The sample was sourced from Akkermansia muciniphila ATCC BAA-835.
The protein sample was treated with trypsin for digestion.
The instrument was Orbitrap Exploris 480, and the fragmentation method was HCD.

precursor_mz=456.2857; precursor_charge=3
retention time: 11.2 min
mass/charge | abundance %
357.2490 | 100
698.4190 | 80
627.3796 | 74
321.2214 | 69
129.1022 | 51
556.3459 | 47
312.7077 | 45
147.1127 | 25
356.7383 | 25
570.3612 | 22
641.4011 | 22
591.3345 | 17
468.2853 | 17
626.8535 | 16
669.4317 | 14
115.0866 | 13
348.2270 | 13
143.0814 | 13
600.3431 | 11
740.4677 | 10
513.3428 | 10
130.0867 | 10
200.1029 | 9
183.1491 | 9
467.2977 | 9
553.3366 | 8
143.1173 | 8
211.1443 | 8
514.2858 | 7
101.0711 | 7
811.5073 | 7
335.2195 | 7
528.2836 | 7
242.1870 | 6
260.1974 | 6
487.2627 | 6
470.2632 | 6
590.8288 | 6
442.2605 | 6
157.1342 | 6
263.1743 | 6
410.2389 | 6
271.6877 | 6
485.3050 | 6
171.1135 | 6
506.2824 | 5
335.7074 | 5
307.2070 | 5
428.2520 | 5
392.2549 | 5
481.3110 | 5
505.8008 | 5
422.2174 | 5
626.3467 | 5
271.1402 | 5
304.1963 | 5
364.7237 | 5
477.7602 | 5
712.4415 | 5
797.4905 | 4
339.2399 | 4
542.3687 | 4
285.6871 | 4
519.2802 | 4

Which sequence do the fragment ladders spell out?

Precursor m/z 456.2857 at 3+ works out to 1365.835 Da neutral mass.

y ions read from the C-terminal end; the starting point is water plus a proton (19.018):
y1 147.1127: +128.0949 = K
y2 260.1974: +113.0847 = L/I
y3 357.2490: +97.0516 = P
y4 485.3050: +128.0560 = Q
y5 556.3459: +71.0409 = A
y6 627.3796: +71.0337 = A
y7 698.4190: +71.0394 = A
y8 797.4905: +99.0715 = V
Interval from the last y ion to the full peptide (MH+): 569.35 = residues left unassigned

b ions, from the N-terminus, starting at a proton (1.007):
b2 242.1870: +241.1797 = a gap that may be K + L/I (this step gives no order)
b ion 570.3612: +328.1742 = residues left unassigned
b ion 669.4317: +99.0705 = V
b ion 740.4677: +71.0360 = A
b ion 811.5073: +71.0396 = A

Result: <241.1797><328.1742>VAAAQPLK, incomplete where a mass is shown. Each L may be isoleucine.

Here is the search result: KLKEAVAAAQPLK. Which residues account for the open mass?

KL accounts for the 241.1797 gap (calc. 241.179).
KEA accounts for the 328.1742 gap (calc. 328.175).
Peptide mass: 1365.834 Da (calculated).

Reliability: 99%
Peak identities:
147.1127 → y1
260.1974 → y2
357.2490 → y3
485.3050 → y4
556.3459 → y5
627.3796 → y6
698.4190 → y7
797.4905 → y8
242.1870 → b2
570.3612 → b5
285.6871 → b5^2
669.4317 → b6
335.2195 → b6^2
740.4677 → b7
811.5073 → b8
505.8008 → b10^2
129.1022 → y1-H2O
130.0867 → y1-NH3
339.2399 → y3-H2O
467.2977 → y4-H2O
468.2853 → y4-NH3
481.3110 → b4-H2O
553.3366 → b5-NH3
542.3687 → a5
115.0866 → internal AA-CO
143.0814 → internal AA
143.1173 → internal AV-CO
171.1135 → internal AV
183.1491 → internal PL-CO
200.1029 → internal AQ
211.1443 → internal PL
271.1402 → internal AAQ
410.2389 → internal AQPL
428.2520 → internal KEAV
101.0711 → imm(Q)